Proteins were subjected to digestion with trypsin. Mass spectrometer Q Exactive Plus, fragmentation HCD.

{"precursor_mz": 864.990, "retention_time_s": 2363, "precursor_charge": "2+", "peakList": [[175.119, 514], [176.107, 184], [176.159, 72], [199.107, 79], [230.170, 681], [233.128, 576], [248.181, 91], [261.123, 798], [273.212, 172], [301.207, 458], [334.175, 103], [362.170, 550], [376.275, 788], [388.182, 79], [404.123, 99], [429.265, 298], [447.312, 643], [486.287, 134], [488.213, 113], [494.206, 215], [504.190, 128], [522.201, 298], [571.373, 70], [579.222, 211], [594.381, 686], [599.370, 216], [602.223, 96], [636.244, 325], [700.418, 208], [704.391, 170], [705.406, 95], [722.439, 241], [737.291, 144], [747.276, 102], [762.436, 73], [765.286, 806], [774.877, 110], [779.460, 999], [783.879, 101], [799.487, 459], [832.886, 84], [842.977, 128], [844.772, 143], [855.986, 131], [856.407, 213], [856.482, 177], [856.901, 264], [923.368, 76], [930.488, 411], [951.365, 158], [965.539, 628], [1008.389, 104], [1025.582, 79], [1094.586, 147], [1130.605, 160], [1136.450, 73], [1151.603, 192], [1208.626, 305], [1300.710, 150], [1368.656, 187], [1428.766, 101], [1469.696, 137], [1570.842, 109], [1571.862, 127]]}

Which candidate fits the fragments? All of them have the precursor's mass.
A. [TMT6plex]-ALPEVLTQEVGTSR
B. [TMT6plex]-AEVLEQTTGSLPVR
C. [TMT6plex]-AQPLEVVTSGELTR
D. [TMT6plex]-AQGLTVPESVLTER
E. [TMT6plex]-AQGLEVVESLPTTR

It's D: [TMT6plex]-AQGLTVPESVLTER.

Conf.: 99%
Fragment assignments: 230.170: whole tag | 175.119: y(1) | 799.487: b(6) | 301.207: b(1) | 930.488: y(8) | 429.265: b(2) | 599.370: b(4) | 700.418: b(5) | 856.482: prec-17^2+ | 273.212: a(1) | 704.391: y(6) | 1130.605: y(10) | 1300.710: y(12) | 486.287: b(3) | 855.986: prec-18^2+ | 1428.766: y(13) | 388.182: y(3)-17 | 1025.582: b(8) | 571.373: a(4)